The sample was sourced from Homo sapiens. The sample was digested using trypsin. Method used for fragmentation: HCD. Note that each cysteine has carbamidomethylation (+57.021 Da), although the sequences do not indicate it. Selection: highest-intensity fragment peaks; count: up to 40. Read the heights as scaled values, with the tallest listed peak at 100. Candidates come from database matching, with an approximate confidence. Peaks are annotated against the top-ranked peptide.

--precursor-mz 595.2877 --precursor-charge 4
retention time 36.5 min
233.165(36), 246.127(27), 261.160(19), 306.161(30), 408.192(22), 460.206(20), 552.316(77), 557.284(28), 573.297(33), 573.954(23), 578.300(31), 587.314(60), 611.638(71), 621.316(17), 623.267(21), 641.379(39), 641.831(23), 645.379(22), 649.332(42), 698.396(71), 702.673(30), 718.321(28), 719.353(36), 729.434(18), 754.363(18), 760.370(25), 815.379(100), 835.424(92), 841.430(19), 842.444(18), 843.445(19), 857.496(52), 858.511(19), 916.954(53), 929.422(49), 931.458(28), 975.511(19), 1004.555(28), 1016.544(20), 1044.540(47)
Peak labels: 641.379: y(6); 698.396: y(7); 835.424: y(15)(2+); 557.284: y(15)(3+); 916.954: y(16)(2+); 611.638: y(16)(3+); 649.332: y(17)(3+); 702.673: y(18)(3+)
Suggested sequence: TGNCLYGNTCRFVHGPSPRGK - fairly confident, 90%
Modifications: only the fixed ones; Calculated mass: 2377.1168 Da; Error: +2.1 ppm; Bond coverage: 6 of 20; Organism: Homo sapiens